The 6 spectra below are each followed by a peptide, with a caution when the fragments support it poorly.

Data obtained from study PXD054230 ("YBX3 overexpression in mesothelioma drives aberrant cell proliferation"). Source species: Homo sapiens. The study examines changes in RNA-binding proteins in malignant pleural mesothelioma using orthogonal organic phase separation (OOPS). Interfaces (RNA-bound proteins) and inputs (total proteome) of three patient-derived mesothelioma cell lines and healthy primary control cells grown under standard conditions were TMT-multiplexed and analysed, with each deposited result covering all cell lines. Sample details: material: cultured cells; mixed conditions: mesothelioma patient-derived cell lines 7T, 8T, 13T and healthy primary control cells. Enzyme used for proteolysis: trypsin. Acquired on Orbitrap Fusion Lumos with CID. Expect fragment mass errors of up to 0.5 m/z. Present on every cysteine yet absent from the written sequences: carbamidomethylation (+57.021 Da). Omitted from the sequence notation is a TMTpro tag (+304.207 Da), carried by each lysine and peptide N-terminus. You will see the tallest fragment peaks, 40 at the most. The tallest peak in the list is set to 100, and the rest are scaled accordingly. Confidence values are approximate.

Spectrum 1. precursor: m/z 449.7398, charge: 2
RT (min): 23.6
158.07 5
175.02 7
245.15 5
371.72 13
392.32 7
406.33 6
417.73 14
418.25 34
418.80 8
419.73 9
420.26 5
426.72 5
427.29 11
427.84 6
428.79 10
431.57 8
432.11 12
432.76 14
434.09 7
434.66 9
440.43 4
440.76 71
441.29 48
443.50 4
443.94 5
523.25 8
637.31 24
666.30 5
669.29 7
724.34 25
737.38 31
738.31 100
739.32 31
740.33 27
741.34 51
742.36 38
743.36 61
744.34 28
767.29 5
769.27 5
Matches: no confident match
Neutral mass: 897.465 Da

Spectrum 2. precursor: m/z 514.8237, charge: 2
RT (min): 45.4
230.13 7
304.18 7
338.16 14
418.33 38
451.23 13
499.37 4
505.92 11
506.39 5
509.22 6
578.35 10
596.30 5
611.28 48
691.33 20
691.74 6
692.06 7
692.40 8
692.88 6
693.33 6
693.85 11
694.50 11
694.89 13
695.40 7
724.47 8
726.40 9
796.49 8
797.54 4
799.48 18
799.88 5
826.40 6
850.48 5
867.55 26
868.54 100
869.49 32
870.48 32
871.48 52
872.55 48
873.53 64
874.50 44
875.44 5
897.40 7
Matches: no peptide assigned
Neutral mass: 1027.633 Da

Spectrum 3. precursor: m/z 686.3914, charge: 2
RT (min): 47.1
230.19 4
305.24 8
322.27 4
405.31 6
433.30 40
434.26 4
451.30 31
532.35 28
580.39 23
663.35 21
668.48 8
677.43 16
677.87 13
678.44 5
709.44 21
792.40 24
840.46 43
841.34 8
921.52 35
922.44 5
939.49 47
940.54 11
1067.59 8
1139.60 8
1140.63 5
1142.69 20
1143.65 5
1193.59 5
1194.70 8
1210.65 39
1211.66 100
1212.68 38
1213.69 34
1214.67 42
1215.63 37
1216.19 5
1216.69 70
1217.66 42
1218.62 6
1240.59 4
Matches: no confident match
Neutral mass: 1370.768 Da

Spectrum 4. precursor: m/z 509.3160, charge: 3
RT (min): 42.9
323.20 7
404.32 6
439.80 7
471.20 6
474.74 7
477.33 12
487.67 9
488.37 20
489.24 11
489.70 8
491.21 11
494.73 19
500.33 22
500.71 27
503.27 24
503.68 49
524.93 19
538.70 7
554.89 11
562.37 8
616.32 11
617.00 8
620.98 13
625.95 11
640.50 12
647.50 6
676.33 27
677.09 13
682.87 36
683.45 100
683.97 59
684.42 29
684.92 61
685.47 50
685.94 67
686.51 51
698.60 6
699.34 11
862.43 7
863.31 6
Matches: no peptide assigned
Neutral mass: 1524.926 Da

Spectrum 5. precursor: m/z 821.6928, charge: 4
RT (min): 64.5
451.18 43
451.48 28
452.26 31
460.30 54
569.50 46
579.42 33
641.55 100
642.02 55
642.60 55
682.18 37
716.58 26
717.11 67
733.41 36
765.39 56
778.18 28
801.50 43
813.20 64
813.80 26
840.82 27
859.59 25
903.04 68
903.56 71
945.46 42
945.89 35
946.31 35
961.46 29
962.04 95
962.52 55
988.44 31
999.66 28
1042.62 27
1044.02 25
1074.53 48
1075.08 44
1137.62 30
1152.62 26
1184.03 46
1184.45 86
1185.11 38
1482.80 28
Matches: no reliable match
Neutral mass: 3282.742 Da

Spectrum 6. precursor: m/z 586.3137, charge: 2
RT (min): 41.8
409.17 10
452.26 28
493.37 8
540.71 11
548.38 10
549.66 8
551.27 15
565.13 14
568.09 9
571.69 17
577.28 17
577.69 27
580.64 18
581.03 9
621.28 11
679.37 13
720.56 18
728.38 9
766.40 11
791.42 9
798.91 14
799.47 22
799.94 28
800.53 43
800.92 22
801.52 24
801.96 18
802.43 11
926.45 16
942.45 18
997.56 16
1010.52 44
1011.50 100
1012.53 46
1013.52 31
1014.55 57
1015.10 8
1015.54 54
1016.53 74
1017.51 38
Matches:
* FVQSCAR - 90%
Protein match: Oxygen-dependent coproporphyrinogen-III oxidase, mitochondrial (CPOX, P36551); Neutral mass: 1170.613 Da
Assignments: b_1 (452.26), y_4 (493.37), b_2 (551.27), p-H2O^2 (577.28), y_5 (621.28), b_3 (679.37), y_6 (720.56), b_4 (766.40), b_5 (926.45), b_6 (997.56)